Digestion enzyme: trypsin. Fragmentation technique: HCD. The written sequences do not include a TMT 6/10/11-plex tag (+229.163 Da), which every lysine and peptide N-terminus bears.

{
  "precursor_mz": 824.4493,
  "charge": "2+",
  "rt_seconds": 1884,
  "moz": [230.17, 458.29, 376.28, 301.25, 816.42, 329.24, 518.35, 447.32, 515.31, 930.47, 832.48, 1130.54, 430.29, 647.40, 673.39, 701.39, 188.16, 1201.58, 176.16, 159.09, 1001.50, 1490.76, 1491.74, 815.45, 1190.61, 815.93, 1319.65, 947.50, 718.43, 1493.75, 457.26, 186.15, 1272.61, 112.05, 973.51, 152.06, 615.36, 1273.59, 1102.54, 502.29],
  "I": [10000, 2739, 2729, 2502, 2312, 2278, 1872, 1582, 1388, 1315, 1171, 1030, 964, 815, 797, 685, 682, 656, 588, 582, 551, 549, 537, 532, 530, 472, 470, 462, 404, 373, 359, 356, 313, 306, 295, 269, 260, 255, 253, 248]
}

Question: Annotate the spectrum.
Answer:
* 376.28 = y1
* 447.32 = y2
* 518.35 = y3
* 647.40 = y4
* 718.43 = y5
* 832.48 = y6
* 947.50 = y7
* 1190.61 = y9
* 1319.65 = y10
* 329.24 = b1
* 458.29 = b2
* 515.31 = b3
* 701.39 = b4
* 816.42 = b5
* 930.47 = b6
* 1001.50 = b7
* 1130.54 = b8
* 1201.58 = b9
* 1272.61 = b10
* 301.25 = a1
* 430.29 = a2
* 673.39 = a4
* 815.45 = prec-H2O(2+)
* 815.93 = prec-NH3(2+)
* 159.09 = Imm-W
* 230.17 = tag ion

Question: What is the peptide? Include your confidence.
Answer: {"VEGWDNAEAAK": "99%"}

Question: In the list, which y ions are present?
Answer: y1, y2, y3, y4, y5, y6, y7, y9 and y10.

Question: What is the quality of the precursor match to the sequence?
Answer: The m/z should be 824.4408 in theory, so the error is +10.4 ppm.